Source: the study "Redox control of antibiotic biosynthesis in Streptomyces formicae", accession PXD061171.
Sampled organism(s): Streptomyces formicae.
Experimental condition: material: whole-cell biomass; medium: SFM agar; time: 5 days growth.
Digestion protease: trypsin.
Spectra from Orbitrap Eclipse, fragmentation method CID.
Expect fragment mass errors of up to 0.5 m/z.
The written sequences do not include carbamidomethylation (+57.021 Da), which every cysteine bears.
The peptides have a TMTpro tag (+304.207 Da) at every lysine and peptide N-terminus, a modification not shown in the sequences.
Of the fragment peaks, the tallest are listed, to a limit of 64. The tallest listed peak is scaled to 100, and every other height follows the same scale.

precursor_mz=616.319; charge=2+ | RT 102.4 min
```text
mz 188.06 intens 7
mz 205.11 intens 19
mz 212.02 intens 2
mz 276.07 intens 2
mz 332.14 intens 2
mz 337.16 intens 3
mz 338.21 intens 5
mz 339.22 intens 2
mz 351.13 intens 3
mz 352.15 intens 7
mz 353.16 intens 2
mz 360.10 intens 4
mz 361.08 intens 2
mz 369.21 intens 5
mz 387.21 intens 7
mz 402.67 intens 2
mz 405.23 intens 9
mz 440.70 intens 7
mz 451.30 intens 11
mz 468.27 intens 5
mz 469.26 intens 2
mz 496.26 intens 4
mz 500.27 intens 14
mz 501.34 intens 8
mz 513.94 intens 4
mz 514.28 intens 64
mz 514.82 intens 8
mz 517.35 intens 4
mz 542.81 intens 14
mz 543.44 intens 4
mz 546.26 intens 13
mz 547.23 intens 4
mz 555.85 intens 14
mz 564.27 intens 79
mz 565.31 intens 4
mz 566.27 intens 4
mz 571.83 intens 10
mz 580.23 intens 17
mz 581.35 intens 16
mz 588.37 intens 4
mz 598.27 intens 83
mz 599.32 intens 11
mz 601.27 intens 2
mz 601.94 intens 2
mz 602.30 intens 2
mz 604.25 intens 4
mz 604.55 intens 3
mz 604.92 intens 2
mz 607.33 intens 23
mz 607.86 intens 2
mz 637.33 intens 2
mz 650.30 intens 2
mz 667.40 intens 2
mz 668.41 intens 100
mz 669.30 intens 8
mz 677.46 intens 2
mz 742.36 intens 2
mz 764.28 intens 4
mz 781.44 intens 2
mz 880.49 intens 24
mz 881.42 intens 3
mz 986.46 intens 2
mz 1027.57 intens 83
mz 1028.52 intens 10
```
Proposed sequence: YSLPDFW
Estimated confidence: 99%
PTMs: only the fixed ones
Share of listed intensity explained: 51%
Cleavages seen: 4 of 6
Source protein: Terpene synthase (KY5_0684, A0A291Q279)
Location: 432-438
Taxon: Streptomyces formicae
Neutral mass: 1230.623 Da
Order taken from the database: S2-L3, P4-D5
Labelled peaks:
188.06 → y1-NH3
205.11 → y1
352.15 → y2
353.16 → y2 isotope
468.27 → b1
469.26 → b1 isotope
546.26 → y4-H2O
547.23 → y4-H2O isotope
564.27 → y4
565.31 → y4 isotope
607.33 → precursor-H2O++
650.30 → b3-H2O
668.41 → b3
669.30 → b3 isotope
880.49 → b5
881.42 → b5 isotope
1027.57 → b6
1028.52 → b6 isotope